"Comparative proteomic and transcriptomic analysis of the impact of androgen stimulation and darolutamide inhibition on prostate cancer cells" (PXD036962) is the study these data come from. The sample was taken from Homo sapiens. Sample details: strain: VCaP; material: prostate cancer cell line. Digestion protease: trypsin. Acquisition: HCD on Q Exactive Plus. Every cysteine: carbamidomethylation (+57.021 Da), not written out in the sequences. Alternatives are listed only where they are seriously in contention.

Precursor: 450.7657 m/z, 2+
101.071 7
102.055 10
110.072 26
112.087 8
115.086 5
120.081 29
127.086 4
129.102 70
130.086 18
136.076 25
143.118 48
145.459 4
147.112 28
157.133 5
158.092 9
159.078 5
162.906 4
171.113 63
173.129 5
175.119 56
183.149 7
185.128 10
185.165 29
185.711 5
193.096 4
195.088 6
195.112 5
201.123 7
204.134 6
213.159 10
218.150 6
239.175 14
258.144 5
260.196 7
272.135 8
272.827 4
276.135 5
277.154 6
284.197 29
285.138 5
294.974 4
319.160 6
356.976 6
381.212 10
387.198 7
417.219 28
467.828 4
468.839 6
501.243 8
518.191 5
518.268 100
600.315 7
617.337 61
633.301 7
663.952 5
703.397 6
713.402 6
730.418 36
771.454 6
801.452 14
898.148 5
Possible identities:
1) VALVTGANR	very high, 99%
PTMs: none
Elemental formula: C38H69N13O12
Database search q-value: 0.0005
Protein: Carbonyl reductase [NADPH] 3 (CBR3, O75828)
Location: 7-15
Organism: Homo sapiens
Measured neutral mass: 899.517 Da
Order not fixed by the main ion series: G6-N8
Assigned peaks: 112.087: imm R-NH3, 143.118: a2+, 157.133: internal AL-CO, 158.092: y1-NH3+, 159.078: internal TG, 171.113: b2+, 173.129: internal VT-CO, 175.119: y1+, 185.128: internal AL, 185.165: internal LV-CO, 201.123: internal VT, 213.159: internal LV, 258.144: internal VTG, 272.135: y2-NH3+, 284.197: b3+, 417.219: y4+, 501.243: y5-NH3+, 518.268: y5+, 600.315: y6-NH3+, 617.337: y6+, 730.418: y7+, 801.452: y8+